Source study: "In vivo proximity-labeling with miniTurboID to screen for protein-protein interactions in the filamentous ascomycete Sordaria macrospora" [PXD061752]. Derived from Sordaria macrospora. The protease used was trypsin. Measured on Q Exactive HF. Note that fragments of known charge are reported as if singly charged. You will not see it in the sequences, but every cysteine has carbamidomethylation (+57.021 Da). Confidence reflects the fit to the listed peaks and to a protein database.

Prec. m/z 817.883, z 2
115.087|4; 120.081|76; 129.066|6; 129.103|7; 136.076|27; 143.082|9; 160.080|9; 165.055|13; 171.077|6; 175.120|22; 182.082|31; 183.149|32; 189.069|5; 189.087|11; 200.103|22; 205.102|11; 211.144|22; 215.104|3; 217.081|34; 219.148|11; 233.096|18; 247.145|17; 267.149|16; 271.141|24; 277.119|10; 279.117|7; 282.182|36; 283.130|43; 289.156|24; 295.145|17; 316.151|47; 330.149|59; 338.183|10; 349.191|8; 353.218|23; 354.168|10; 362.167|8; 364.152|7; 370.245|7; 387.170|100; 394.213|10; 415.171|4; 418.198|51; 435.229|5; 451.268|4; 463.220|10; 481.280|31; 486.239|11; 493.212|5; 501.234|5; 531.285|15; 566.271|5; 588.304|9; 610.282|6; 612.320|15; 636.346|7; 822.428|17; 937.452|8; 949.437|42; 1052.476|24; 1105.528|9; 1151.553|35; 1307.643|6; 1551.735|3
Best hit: TDVFFMPIAAQMTY (75%)
Precursor neutral mass: 1633.751 Da
Ions assigned: 120.081 = F immonium; 136.076 = Y immonium; 182.082 = y1; 189.087 = a2; 217.081 = b2; 271.141 = int AAQ; 282.182 = int PIA; 283.130 = y2; 316.151 = b3; 353.218 = int PIAA; 394.213 = int VFF; 463.220 = b4; 481.280 = int PIAAQ; 612.320 = int PIAAQM